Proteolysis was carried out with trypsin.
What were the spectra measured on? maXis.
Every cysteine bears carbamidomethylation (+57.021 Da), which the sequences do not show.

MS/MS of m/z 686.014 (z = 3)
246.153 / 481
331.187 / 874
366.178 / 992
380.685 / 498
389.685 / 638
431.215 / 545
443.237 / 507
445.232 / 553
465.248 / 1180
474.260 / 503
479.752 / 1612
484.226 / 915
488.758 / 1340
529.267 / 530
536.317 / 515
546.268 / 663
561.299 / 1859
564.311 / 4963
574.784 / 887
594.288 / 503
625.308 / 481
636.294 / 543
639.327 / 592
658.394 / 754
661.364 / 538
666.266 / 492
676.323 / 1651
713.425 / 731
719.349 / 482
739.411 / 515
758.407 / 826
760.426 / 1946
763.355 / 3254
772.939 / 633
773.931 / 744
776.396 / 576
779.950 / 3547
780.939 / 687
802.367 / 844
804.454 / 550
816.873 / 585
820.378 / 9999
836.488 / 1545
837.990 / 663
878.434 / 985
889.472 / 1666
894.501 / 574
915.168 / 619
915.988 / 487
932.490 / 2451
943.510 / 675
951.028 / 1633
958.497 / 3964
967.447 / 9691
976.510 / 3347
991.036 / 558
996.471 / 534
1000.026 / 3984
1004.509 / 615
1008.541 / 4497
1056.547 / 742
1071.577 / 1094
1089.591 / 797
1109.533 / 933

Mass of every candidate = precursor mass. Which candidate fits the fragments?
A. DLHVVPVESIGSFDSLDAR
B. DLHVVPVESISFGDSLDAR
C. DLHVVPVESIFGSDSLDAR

(C)
Match counts for b and y ions: 16 for A, 16 for B and 18 for C.

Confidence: 0.99
Peak labels: y2+ = 246.153, b6++ = 331.187, b3+ = 366.178, b4+ = 465.248, y4+ = 474.260, b9-H2O++ = 479.752, y9++ = 484.226, b9++ = 488.758, a5+ = 536.317, y5+ = 561.299, b5+ = 564.311, b6+ = 661.364, y6+ = 676.323, b7+ = 760.426, y7+ = 763.355, y8-H2O+ = 802.367, y8+ = 820.378, b8+ = 889.472, b9-H2O+ = 958.497, y9+ = 967.447, b9+ = 976.510, b10-H2O+ = 1071.577, b10+ = 1089.591